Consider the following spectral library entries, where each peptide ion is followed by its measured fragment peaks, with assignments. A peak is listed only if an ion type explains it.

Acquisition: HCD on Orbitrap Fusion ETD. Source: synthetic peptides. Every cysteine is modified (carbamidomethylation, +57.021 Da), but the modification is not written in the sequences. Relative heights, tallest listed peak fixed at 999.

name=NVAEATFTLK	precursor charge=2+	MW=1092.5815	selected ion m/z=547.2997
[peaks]
102.055 58 <immonium E> / 120.081 311 <immonium F> / 129.102 165 <y1-H2O>
147.113 150 <y1> / 173.092 78 <internal AT> / 186.123 816 <a2>
201.087 67 <internal AE> / 214.118 247 <b2> / 260.198 54 <y2>
285.156 64 <b3> / 361.246 34 <y3> / 609.359 58 <y5>
809.440 226 <y7> / 862.461 34 <y8-H2O> / 880.477 999 <y8>
$$$$
ID confidence: confident, 99%